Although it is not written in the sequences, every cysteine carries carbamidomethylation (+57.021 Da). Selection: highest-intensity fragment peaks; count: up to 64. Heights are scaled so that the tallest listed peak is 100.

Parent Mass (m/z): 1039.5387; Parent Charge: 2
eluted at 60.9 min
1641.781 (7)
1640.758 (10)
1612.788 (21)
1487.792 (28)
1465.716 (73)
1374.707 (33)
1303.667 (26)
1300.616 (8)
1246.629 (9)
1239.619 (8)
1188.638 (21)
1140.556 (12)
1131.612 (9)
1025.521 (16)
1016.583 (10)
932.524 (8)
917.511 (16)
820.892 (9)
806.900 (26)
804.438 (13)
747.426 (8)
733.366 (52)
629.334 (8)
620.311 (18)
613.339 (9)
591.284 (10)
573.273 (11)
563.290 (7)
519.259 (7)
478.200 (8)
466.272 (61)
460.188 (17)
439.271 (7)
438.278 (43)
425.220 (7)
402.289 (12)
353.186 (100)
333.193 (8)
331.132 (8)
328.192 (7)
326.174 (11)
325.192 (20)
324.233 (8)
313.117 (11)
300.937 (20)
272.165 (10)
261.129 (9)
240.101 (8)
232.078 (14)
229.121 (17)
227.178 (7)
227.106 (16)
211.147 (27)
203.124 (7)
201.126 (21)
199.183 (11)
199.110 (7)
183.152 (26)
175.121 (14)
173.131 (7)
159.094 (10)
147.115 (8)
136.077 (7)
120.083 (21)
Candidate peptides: {"ENSFILAN(+0.98)GDVLALTADSAR": 0.99}
Elemental formula: C89H144N24O33 | Precursor mass error: +14.5 ppm | Explained intensity: 28% | From protein: Ribonuclease J (rnj, A0A2R8A0Y3) | Residues: 412-431 | Organism: Carnobacterium divergens | Measured neutral mass: 2077.063 Da
Assigned peaks: 120.083: imm F, 175.121: y1, 313.117: b3-H2O, 328.192: internal DVL, 331.132: b3, 333.193: y3, 460.188: b4-H2O, 478.200: b4, 519.259: y5, 563.290: a5, 573.273: b5-H2O, 591.284: b5, 620.311: y6, 804.438: y8, 917.511: y9, 1016.583: y10, 1131.612: y11, 1188.638: y12, 1303.667: y13, 1374.707: y14, 1487.792: y15

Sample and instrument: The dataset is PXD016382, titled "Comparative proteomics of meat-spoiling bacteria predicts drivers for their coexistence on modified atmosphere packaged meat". Conditions of this sample: material: bacterial cells; medium: meat simulation medium; time: exponential growth phase. The sample was digested using trypsin. MS2 spectra: HCD, acquired on Q Exactive HF-X.